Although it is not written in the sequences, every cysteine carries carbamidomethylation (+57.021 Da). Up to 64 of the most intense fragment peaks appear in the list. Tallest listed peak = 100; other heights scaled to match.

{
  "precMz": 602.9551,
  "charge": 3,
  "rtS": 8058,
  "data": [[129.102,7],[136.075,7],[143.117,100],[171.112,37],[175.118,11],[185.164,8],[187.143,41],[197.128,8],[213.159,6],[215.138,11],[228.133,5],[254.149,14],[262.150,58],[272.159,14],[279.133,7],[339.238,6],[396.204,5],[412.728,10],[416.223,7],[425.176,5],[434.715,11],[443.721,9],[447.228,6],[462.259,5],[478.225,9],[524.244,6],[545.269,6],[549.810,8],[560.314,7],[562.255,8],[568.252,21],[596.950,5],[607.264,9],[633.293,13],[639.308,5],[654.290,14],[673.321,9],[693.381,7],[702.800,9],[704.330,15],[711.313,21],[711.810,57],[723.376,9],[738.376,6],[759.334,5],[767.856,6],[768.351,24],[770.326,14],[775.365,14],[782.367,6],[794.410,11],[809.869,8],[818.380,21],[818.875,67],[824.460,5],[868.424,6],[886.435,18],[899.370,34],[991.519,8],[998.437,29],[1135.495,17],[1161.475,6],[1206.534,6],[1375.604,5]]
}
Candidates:
1) GITIS(+27.99)TAHVEYESESR [moderate, 80%]
2) GITINTAHVEYETDSR picked at isotope +1 [very low, 5%]
Another sequence also explains some of the peaks.
Precursor neutral mass: 1805.843 Da
Fragment annotation (top candidate):
mz,ion
136.08,imm. Y
143.12,a2
171.11,b2
175.12,y1
187.14,int. IT-CO
197.13,int. IT-H2O
215.14,int. IT
254.15,b3-H2O
262.15,y2
272.16,b3
396.20,b8-H2O++
425.18,int. S(+27.99)TAH
478.23,y4
568.25,y9++
596.95,precursor-H2O+++
607.26,y5
654.29,y11++
702.80,y12-H2O++
711.81,y12++
768.35,y13++
770.33,y6
809.87,y14-H2O++
818.88,y14++
899.37,y7
998.44,y8
1135.50,y9
1206.53,y10

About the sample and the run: Peptides were produced with trypsin as the protease. Instrument = Q Exactive; fragmentation = HCD.